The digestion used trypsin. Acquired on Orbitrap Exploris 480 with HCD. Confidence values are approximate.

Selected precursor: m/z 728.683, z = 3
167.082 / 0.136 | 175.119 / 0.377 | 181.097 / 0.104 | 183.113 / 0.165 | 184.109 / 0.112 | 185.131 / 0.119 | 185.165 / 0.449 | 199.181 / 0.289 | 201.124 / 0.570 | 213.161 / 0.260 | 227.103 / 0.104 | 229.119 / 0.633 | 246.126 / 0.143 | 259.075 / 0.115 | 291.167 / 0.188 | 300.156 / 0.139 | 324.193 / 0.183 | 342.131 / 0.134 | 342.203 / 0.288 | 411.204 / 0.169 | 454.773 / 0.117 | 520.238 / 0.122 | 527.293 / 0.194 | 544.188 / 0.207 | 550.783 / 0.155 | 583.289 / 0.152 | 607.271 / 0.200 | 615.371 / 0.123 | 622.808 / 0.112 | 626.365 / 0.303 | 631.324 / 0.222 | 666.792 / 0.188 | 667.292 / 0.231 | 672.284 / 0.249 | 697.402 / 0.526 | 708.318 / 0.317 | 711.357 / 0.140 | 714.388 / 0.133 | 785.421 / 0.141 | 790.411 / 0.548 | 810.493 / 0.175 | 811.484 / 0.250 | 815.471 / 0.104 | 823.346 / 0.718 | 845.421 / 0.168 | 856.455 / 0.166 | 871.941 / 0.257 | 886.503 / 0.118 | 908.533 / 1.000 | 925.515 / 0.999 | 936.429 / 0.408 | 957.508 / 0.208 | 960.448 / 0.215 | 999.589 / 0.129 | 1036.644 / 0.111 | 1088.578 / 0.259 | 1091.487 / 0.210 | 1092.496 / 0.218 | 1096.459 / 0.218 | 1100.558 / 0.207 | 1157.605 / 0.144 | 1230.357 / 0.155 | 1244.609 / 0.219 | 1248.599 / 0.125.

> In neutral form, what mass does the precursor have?
Multiplying (m/z − 1.00728) by 3 gives a neutral mass of 2183.027 Da.

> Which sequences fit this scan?
GRAELVALDYC(cam)IDTSNDGSK 0.99

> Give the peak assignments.
* 291.167 = y3
* 300.156 = internal ALD
* 324.193 = internal ELV-H2O
* 342.203 = internal ELV
* 520.238 = y5
* 527.293 = b5
* 607.271 = y6
* 626.365 = b6
* 697.402 = b7
* 708.318 = y7
* 810.493 = b8
* 823.346 = y8
* 925.515 = b9
* 936.429 = y9
* 1088.578 = b10
* 1096.459 = y10
* 1248.599 = b11

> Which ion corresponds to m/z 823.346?
The m/z 823.346 peak is y8, meaning the last 8 residues (DTSNDGSK), charge 1+.